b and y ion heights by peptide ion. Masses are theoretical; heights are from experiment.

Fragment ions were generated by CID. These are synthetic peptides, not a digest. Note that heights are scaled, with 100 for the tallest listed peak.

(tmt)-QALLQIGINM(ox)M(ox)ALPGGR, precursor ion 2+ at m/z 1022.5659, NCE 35
358.229 20 b1
386.215 80 y4
429.266 20 b2
542.350 40 b3
655.434 60 b4
783.493 80 b5
896.577 100 b6
953.598 20 b7
978.450 40 y9
1066.682 40 b8
1148.555 60 y11
1261.639 40 y12
1389.698 40 y13
1502.782 20 y14
1658.917 80 b13

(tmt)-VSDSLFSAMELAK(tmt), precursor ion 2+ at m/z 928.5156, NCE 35
329.239 10 b1
376.276 29 y1
416.271 10 b2
446.262 6 y6++
447.313 23 y2
531.298 100 b3
560.397 29 y3
618.330 27 b4
619.854 6 y9++
689.440 21 y4
731.414 33 b5
820.480 31 y5
878.482 44 b6
891.517 29 y6
965.514 19 b7
978.549 50 y7
1036.551 19 b8
1125.618 46 y8
1167.592 23 b9
1238.702 12 y9
1296.634 40 b10
1325.734 98 y10
1409.718 25 b11
1440.761 8 y11
1480.755 21 b12
1527.793 29 y12

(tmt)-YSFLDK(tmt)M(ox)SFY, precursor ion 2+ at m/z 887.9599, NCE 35
393.234 6 b1
480.266 4 b2
606.855 10 b6++
627.334 4 b3
648.331 6 y8++
680.373 6 b7++
691.847 8 y9++
723.889 4 b8++
740.418 6 b4
797.423 18 b9++
855.445 100 b5
920.475 22 y5
1035.502 4 y6
1148.586 2 y7
1295.654 2 y8
1382.686 4 y9

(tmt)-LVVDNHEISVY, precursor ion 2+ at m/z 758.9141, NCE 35
343.254 15 b1
431.209 1 y7++
442.323 1 b2
454.264 10 b6++
518.785 84 b7++
538.256 3 y9++
541.391 3 b3
575.327 99 b8++
610.308 100 y5
618.843 44 b9++
656.418 16 b4
668.377 11 b10++
770.461 7 b5
861.410 5 y7
907.520 5 b6
1036.562 7 b7
1149.646 3 b8
1174.574 1 y10

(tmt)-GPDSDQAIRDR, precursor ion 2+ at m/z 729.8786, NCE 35
287.192 7 b1
290.146 5 y2
379.717 2 y6++
480.746 5 y8++
499.271 93 b3
585.309 9 b9++
586.303 9 b4
630.368 5 y5
642.823 91 b10++
701.330 100 b5
758.427 34 y6
829.389 5 b6
900.426 5 b7
960.486 34 y8
1013.510 5 b8
1169.611 5 b9
1284.638 68 b10

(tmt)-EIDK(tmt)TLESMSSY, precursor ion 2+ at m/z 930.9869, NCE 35
359.213 12 b1
472.297 10 b2
487.186 1 y4
579.860 26 b6++
587.324 94 b3
644.382 100 b7++
687.898 87 b8++
753.418 66 b9++
796.934 95 b10++
816.344 4 y7
840.450 34 b11++
944.582 7 b4
1045.629 6 b5
1158.714 10 b6
1274.650 69 y9
1287.756 15 b7
1374.788 4 b8
1389.677 9 y10
1502.761 9 y11
1505.829 2 b9

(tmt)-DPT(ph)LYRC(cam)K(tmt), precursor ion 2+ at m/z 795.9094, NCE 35
345.197 25 b1
376.276 7 y1
484.781 1 y5++
536.306 4 y2
575.288 100 y6++
608.275 4 b7++
623.264 20 b3
692.407 5 y3
736.348 3 b4
855.471 4 y4
899.411 1 b5
968.555 8 y5
1055.512 2 b6
1149.569 9 y6
1246.622 24 y7

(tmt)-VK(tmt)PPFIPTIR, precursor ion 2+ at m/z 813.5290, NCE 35
288.203 1 y2
300.197 2 y5++
329.239 10 b1
470.784 2 y8++
486.303 12 y4
514.339 11 b5++
570.881 16 b6++
599.388 5 y5
619.407 5 b7++
649.413 26 y9++
669.931 13 b8++
686.497 77 b2
726.473 6 b9++
746.456 2 y6
783.549 13 b3
843.509 5 y7
880.602 3 b4
940.561 100 y8
1027.670 10 b5
1140.755 38 b6
1237.807 1 b7
1297.819 19 y9
1338.855 3 b8
1451.939 11 b9

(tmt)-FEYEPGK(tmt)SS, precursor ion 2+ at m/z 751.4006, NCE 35
377.239 13 b1
506.281 34 b2
550.340 8 y3
563.285 2 y8++
607.361 8 y4
655.363 40 b7++
669.345 21 b3
698.879 37 b8++
704.414 100 y5
798.387 84 b4
833.457 14 y6
895.440 2 b5
952.461 2 b6
996.520 25 y7
1125.562 15 y8